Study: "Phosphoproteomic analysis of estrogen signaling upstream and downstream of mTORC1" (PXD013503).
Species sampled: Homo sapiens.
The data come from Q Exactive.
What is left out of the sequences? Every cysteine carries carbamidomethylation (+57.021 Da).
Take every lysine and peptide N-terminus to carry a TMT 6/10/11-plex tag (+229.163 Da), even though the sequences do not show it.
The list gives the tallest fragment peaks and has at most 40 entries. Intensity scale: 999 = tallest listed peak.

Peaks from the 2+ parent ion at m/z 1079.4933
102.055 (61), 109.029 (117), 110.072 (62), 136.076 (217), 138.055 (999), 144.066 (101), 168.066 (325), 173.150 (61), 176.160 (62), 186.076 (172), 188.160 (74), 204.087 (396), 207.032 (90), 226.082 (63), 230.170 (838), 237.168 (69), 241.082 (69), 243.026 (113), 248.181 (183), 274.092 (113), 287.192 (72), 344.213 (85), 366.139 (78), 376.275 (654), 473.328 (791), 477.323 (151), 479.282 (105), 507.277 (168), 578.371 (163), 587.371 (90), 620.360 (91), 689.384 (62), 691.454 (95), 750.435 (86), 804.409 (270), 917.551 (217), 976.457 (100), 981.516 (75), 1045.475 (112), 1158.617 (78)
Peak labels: 376.275 is y1 +K, 477.323 is y2 +T, 578.371 is y3 +T, 691.454 is y4 +L, 917.551 is y6 +PE, 287.192 is b1 +G, 344.213 is b2 +G, 507.277 is b3 +Y, 620.360 is b4 +L, 1158.617 is y9-H3PO4, 689.384 is b5-H3PO4, 804.409 is b6-H3PO4, 976.457 is b8-H3PO4, 479.282 is a3, 102.055 is imm E, 136.076 is imm Y, 230.170 is whole tag
Candidate: GGYLS[Phospho]DGDS[Phospho]PELTTK [0.99]
Molecular formula: C81[13C]8H144N18[15N]2O37P2
Monoisotopic mass: 2156.9686 Da
Precursor mass error: +1.6 ppm
Backbone bonds with an ion: 9 of 14
Protein: Rho GTPase-activating protein SYDE2 (SYDE2, Q5VT97)
Protein positions: 618-632
Organism: Homo sapiens